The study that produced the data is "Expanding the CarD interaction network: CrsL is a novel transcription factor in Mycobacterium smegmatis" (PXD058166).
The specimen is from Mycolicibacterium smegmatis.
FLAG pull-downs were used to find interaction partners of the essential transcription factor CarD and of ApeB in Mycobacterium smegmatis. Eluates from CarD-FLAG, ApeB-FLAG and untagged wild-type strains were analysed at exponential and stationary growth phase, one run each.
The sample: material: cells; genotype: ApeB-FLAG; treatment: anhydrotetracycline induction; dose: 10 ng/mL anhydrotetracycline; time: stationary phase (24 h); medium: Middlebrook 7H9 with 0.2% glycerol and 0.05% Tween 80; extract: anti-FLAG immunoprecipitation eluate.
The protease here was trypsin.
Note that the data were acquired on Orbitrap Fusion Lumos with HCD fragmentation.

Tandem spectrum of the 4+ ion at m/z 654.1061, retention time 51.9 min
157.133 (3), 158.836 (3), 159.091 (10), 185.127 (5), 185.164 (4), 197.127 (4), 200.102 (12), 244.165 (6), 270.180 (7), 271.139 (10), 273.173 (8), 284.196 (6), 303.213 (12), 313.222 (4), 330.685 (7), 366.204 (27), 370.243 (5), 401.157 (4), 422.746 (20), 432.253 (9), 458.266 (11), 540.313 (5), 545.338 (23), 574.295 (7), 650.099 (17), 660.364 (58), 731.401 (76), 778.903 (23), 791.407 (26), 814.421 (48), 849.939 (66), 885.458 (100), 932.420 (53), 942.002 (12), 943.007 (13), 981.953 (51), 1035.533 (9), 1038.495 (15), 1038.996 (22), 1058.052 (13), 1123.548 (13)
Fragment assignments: 432.253 is y4; 660.364 is y6 +LD; 330.685 is y6++; 731.401 is y7 +A; 366.204 is y7++; 422.746 is y8++ +L
Interpretation: HGPRQPRPVHLDHELLALDVEGK 60%
Precursor neutral mass: 2612.395 Da